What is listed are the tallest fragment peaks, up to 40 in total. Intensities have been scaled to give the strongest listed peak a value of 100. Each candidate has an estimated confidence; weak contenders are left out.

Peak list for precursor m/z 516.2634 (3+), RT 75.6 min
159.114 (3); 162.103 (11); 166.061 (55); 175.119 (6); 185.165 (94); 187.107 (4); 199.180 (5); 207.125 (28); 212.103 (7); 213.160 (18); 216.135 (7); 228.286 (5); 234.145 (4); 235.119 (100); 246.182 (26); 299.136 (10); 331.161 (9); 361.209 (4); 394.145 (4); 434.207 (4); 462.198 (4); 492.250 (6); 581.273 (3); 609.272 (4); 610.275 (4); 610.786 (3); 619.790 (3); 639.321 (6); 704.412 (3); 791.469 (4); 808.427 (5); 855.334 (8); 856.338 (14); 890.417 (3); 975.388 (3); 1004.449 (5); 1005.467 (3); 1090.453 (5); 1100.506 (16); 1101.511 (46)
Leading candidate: LVPHPNSYFMDVK
Probability correct: 99%
Mods: none; Share of listed intensity explained: 35%; Backbone bonds with an ion: 6 of 12; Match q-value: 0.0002; Organism: Bombyx mori; Order taken from the database: L1-V2, P3-H4, P5-Y8, V12-K13
Marked peaks: a2 185.165; b2 213.160; y2 246.182; internal-PNS 299.136; y3 361.209; internal-FMD 394.145; internal-PNSY 462.198; y4 492.250; internal-PNSYF 609.272; y5 639.321; y9 1100.506

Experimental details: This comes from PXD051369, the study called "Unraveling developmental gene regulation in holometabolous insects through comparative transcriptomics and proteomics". This sample is of Bombyx mori origin. Sample details: material: whole animal; time: egg, freshly laid (white); stage: egg. The protease used was trypsin. For these measurements the instrument was Orbitrap Exploris 480 and fragmentation was done by HCD.